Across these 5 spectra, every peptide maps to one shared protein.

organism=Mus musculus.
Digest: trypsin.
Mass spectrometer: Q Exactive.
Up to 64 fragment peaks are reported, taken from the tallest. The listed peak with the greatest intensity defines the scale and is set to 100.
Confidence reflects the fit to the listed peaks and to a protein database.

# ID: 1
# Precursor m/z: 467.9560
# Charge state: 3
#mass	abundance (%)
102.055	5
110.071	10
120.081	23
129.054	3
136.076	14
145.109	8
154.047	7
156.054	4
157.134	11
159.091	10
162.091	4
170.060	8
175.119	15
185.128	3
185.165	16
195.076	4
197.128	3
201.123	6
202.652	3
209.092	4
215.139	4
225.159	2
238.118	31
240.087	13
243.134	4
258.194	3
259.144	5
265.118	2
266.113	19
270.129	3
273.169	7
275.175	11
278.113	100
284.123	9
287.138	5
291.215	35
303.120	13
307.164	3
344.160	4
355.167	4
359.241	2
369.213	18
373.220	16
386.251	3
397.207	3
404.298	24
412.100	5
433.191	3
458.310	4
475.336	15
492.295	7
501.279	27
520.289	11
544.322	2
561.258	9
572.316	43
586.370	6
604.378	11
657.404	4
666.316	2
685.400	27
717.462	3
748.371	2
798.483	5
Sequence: (itraq4)-QLDALLEALK(itraq4)
Assignment confidence: 99%
Interpreted peaks: y1 (291.215), y2 (404.298), y2++ (202.652), y3 (475.336), y4 (604.378), y5 (717.462), b1 (273.169), b2 (386.251), b3 (501.279), b4 (572.316), b5 (685.400), b6 (798.483), y3-NH3 (458.310), y4-H2O (586.370), a4 (544.322), a5 (657.404), immonium E (102.055), intact tag (145.109)

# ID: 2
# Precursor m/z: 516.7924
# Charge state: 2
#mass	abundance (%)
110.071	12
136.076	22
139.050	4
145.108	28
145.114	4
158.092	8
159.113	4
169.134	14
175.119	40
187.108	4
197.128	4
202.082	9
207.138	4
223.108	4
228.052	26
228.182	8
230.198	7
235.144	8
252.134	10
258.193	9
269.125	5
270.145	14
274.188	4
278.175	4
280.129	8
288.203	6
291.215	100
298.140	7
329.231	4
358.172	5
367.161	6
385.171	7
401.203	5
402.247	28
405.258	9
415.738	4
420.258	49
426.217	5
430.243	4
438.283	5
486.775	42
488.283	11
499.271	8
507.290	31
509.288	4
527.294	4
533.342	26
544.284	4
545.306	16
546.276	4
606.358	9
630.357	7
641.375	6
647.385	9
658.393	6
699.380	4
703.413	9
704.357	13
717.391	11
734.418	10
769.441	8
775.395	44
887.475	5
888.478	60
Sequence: (itraq4)-LASEIAER
Assignment confidence: 98%
Interpreted peaks: y1 (175.119), y4 (488.283), y6 (704.357), y7 (775.395), b1 (258.193), b2 (329.231), b4 (545.306), b5 (658.393), y1-NH3 (158.092), y3-NH3 (358.172), b4-H2O (527.294), a1 (230.198), intact tag (145.108)

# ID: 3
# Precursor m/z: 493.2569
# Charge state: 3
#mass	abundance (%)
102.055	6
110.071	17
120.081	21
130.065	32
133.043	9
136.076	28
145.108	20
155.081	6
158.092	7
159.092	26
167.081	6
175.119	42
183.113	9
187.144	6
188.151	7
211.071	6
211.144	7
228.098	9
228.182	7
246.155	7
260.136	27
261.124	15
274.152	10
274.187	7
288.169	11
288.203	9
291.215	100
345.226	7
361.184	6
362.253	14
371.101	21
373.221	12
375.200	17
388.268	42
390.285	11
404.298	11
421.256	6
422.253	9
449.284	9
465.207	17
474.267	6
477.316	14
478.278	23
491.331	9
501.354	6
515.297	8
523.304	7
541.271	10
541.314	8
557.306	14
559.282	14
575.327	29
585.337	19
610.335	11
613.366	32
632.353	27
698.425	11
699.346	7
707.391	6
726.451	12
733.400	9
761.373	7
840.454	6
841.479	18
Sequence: (itraq4)-ETPSWTGPGFVR
Assignment confidence: 99%
Interpreted peaks: y1 (175.119), y2 (274.187), y3 (421.256), y4 (478.278), y5 (575.327), y5++ (288.169), y6 (632.353), y7 (733.400), b1 (274.152), b2 (375.200), b4 (559.282), y1-NH3 (158.092), b4-H2O (541.271), a1 (246.155), immonium E (102.055), immonium F (120.081), immonium W (159.092), intact tag (145.108)

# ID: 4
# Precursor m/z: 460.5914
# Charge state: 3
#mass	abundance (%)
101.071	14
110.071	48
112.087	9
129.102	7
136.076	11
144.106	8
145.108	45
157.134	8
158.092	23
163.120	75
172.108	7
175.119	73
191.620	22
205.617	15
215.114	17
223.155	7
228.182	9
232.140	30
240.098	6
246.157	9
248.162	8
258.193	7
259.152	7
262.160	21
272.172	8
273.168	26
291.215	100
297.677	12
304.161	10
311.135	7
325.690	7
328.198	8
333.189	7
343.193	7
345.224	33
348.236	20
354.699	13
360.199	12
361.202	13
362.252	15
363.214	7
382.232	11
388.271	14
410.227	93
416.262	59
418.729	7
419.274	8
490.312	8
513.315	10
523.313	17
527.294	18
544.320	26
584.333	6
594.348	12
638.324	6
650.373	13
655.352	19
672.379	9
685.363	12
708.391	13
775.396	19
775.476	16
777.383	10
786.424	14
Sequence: (itraq4)-QHLANQQALGR
Assignment confidence: 99%
Interpreted peaks: y1 (175.119), y2 (232.140), y3 (345.224), y4 (416.262), y5 (544.320), y6 (672.379), y7 (786.424), b1 (273.168), b2 (410.227), b2++ (205.617), b3 (523.313), b3++ (262.160), b4 (594.348), b4++ (297.677), b5 (708.391), b5++ (354.699), b6++ (418.729), y1-NH3 (158.092), y2-NH3 (215.114), y3-NH3 (328.198), y5-NH3 (527.294), y6-NH3 (655.352), a2 (382.232), immonium Q (101.071), immonium H (110.071), immonium R-NH3 (112.087), intact tag (145.108)

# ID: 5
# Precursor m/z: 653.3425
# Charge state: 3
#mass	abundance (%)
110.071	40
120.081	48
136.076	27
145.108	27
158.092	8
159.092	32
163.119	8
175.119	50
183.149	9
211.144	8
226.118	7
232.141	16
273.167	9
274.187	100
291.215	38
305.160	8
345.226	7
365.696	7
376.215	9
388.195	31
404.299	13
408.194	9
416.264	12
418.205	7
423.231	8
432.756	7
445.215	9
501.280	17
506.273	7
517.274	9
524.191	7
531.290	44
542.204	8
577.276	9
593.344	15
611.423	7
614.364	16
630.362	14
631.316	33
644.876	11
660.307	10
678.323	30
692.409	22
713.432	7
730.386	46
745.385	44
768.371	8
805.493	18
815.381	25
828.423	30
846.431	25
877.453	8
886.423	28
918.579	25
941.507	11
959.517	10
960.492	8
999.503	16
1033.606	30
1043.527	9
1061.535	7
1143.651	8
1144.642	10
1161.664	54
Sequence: (itraq4)-SLADVDTILAHTMGDVR
Assignment confidence: 99%
Interpreted peaks: y1 (175.119), y2 (274.187), y5 (577.276), y6 (678.323), y7 (815.381), y7++ (408.194), y8 (886.423), y9 (999.503), b1 (232.141), b2 (345.226), b3 (416.264), b4 (531.290), b5 (630.362), b6 (745.385), b7 (846.431), b8 (959.517), y1-NH3 (158.092), y6-H2O (660.307), b7-H2O (828.423), b8-H2O (941.507), immonium H (110.071), intact tag (145.108)

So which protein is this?
Laminin subunit beta-2 (Lamb2, Q61292).